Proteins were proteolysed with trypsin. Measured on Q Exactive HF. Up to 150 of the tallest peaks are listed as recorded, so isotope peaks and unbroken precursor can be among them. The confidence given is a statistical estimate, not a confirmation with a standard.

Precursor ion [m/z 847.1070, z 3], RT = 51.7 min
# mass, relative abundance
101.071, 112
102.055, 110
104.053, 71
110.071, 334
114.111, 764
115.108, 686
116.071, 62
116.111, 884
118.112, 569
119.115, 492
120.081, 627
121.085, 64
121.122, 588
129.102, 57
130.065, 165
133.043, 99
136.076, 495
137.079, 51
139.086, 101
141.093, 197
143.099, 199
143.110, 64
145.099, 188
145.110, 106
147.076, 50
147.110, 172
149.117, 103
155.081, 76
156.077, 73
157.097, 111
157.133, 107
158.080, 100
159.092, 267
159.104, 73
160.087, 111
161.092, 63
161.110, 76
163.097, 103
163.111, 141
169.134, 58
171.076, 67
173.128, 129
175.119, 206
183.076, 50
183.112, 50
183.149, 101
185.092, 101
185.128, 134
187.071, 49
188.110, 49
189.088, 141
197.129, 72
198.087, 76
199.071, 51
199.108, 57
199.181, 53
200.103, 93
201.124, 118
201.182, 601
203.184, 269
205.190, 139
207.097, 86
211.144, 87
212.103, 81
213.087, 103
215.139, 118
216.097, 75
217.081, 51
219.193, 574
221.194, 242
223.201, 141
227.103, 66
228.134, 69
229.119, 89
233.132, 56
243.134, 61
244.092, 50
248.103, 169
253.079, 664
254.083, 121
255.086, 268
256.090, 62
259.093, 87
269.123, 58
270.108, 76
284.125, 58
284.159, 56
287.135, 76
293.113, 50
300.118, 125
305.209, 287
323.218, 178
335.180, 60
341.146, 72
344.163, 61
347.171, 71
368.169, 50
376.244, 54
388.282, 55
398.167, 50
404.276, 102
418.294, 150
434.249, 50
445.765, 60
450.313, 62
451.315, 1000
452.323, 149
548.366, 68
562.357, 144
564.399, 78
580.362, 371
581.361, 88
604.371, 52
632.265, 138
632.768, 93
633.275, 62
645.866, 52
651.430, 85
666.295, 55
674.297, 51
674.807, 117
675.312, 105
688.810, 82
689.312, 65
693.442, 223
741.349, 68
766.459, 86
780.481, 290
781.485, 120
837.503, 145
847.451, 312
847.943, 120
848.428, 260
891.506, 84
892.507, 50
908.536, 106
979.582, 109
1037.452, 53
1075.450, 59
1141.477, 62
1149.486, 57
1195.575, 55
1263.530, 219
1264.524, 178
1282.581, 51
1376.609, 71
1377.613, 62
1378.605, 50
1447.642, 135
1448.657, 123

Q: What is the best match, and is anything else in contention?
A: {"TSIDAFDHFDNIALAQSLEK[+304.2054]": "high"}

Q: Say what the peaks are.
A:
m/z 101.071: immonium Q
m/z 102.055: immonium E
m/z 110.071: immonium H
m/z 114.111: reporter ion
m/z 115.108: reporter ion
m/z 116.111: reporter ion
m/z 118.112: reporter ion
m/z 119.115: reporter ion
m/z 121.122: reporter ion
m/z 171.076: b2-H2O
m/z 189.088: b2
m/z 269.123: internal AQS-H2O
m/z 284.159: b3-H2O
m/z 287.135: internal AQS
m/z 445.765: y5-H2O++
m/z 451.315: y1
m/z 562.357: y2-H2O
m/z 580.362: y2
m/z 581.361: y2 M+1
m/z 632.265: b11++
m/z 632.768: b11++ M+1
m/z 633.275: b11++ M+2
m/z 688.810: b12++
m/z 689.312: b12++ M+1
m/z 693.442: y3
m/z 780.481: y4
m/z 781.485: y4 M+1
m/z 891.506: y5-NH3
m/z 892.507: y5-NH3 M+1
m/z 908.536: y5
m/z 979.582: y6
m/z 1149.486: b10
m/z 1263.530: b11
m/z 1264.524: b11 M+1
m/z 1376.609: b12
m/z 1377.613: b12 M+1
m/z 1378.605: b12 M+2
m/z 1447.642: b13
m/z 1448.657: b13 M+1